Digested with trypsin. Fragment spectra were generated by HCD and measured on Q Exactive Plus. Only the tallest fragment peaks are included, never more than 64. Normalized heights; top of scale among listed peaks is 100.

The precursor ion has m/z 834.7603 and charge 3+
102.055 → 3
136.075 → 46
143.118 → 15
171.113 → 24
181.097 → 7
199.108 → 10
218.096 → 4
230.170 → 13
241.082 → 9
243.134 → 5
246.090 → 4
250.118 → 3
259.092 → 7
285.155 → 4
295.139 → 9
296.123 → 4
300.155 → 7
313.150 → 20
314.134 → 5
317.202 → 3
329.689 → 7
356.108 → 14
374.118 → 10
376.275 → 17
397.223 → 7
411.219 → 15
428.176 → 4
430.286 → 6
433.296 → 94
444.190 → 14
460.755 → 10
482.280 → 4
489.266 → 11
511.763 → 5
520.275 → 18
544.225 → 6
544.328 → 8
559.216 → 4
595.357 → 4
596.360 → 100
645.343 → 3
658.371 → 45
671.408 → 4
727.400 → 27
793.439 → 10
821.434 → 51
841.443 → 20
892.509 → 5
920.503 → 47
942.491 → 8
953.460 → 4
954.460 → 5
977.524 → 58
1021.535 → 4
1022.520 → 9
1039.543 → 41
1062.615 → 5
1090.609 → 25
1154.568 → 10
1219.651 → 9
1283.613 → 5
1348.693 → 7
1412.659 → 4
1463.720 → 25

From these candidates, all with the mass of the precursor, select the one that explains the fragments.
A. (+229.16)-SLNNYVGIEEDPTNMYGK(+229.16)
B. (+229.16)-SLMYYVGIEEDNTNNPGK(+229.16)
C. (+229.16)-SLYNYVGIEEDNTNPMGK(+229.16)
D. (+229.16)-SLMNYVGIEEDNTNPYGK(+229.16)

Candidate A: (+229.16)-SLNNYVGIEEDPTNMYGK(+229.16). Matched b and y fragment ions: 22 for A, 4 for B, 4 for C and 5 for D.

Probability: 99%
Marked peaks:
376.275 y1
433.296 y2
596.360 y3
727.400 y4
841.443 y5
942.491 y6
1039.543 y7
520.275 y7^2
1154.568 y8
1283.613 y9
1412.659 y10
317.202 b1
430.286 b2
544.328 b3
658.371 b4
821.434 b5
920.503 b6
977.524 b7
1090.609 b8
1219.651 b9
1348.693 b10
1463.720 b11
1021.535 y7-H2O
1022.520 y7-NH3
511.763 y7-NH3^2
793.439 a5
892.509 a6
1062.615 a8
143.118 int(GI-CO)
171.113 int(GI)
181.097 int(PT-H2O)
199.108 int(PT)
218.096 int(NM-CO)
241.082 int(EE-H2O)
243.134 int(IE)
246.090 int(NM)
259.092 int(EE)
295.139 int(PTN-H2O)
296.123 int(DPT-H2O)
300.155 int(GIE)
313.150 int(PTN)
314.134 int(DPT)
356.108 int(EED-H2O)
374.118 int(EED)
428.176 int(DPTN)
444.190 int(PTNM)
102.055 imm. E
136.075 imm. Y
230.170 cleaved tag